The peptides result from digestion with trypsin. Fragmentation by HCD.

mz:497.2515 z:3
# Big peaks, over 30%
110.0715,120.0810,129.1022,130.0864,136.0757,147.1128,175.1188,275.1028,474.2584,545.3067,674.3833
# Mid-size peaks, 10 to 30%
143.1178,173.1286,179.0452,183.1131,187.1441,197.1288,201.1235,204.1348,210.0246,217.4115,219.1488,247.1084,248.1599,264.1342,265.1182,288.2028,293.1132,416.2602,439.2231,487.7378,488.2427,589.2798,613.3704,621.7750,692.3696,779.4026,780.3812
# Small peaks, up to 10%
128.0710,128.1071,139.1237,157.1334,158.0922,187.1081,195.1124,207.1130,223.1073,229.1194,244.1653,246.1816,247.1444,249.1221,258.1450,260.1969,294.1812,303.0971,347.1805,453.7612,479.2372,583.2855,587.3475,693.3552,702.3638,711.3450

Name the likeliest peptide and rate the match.
  TIHSSGQSFEQLR 0.99

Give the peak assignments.
imm H = 110.0715, imm F = 120.0810, y1-NH3 = 158.0922, y1 = 175.1188, a2 = 187.1441, b2-H2O = 197.1288, y2 = 288.2028, y3 = 416.2602, b4 = 439.2231, y4 = 545.3067, b6 = 583.2855, y5 = 692.3696, b7 = 711.3450, y6 = 779.4026

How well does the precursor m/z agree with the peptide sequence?
Error in ppm: +0.4 (calculated m/z 497.2513).

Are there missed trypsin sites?
None present.

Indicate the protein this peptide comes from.
Calpain-9 (Capn9, Q9D805), residues 21 to 33.

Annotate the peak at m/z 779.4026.
The ion y6 accounts for m/z 779.4026: the last 6 residues (SFEQLR), charge 1+.